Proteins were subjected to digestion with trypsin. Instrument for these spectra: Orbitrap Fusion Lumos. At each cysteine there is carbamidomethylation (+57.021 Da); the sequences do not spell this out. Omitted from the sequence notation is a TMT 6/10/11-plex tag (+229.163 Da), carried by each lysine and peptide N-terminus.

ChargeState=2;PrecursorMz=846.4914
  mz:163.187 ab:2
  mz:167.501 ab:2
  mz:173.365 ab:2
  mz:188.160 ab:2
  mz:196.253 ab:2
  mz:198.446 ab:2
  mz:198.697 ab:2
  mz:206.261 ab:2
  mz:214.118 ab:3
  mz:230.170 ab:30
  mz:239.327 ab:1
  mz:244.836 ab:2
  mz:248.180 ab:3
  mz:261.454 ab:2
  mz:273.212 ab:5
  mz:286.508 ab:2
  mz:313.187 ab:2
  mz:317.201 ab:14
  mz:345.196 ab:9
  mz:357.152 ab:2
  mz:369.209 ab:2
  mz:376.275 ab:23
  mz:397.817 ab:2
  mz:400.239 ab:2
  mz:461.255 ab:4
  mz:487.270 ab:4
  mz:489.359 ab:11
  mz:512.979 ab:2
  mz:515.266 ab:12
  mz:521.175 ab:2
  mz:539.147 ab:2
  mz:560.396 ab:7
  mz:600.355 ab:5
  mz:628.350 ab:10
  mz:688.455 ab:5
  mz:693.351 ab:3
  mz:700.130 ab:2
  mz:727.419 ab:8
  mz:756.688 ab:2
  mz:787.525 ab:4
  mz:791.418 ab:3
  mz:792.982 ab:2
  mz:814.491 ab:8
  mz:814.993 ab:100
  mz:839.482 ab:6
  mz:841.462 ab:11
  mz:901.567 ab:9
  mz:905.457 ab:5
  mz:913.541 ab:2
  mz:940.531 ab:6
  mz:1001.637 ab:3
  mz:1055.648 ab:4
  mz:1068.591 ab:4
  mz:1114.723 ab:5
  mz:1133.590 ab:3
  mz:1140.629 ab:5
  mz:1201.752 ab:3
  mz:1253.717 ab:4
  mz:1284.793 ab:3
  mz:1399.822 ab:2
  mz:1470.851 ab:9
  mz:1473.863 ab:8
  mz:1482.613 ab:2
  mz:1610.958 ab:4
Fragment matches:
230.170,intact tag
313.187,int VNV
317.201,a1
345.196,b1
376.275,y1
489.359,y2
515.266,b3-CH4SO
560.396,y3
628.350,b4-CH4SO
688.455,y4
727.419,b5-CH4SO
787.525,y5
791.418,b5
814.491,prec-CH4SO²⁺
841.462,b6-CH4SO
901.567,y6
905.457,b6
940.531,b7-CH4SO
1068.591,b8-CH4SO
Top hit: DM(ox)SLVNVQALK
P(correct): 99%
Close rivals: none close
Error: -0.6 ppm
Intensity explained: 44%
Bond coverage: 7 of 10
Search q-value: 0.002
Residues whose order the peaks leave open: M2-V5